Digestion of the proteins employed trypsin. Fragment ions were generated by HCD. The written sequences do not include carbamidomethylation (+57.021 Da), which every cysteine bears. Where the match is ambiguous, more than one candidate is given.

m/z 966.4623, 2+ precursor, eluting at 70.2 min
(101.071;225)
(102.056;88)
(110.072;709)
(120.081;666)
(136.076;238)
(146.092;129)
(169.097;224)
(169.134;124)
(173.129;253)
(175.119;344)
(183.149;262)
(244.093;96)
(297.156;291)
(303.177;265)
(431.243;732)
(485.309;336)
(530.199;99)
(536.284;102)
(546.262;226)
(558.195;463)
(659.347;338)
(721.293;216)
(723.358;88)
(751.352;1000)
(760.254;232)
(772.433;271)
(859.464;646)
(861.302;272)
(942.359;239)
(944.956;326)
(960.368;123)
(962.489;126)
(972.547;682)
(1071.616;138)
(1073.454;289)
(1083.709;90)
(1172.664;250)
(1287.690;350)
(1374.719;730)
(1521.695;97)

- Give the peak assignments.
  y1 (175.119), y2 (303.177), y4 (546.262), y5 (659.347), y6 (772.433), y7 (859.464), y8 (972.547), y9 (1071.616), y10 (1172.664), y11 (1287.690), y12 (1374.719), b4 (558.195), b6 (760.254), b7 (861.302), b8 (960.368), b9 (1073.454), b8-18 (942.359), a4 (530.199), internal NE (244.093), immonium Q (101.071), immonium E (102.056), immonium H (110.072), immonium F (120.081)

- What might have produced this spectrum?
  (+43.01)-DDFHSDTVLSILNEQR, probability 99%

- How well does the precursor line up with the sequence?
  The calculated m/z is 966.4583, so the error is +4.1 ppm.

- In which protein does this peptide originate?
  Zinc finger and BTB domain-containing protein 38 (ZBTB38, Q8NAP3), residues 12 to 27.

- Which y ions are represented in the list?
  y1, y2, y4, y5, y6, y7, y8, y9, y10, y11 and y12.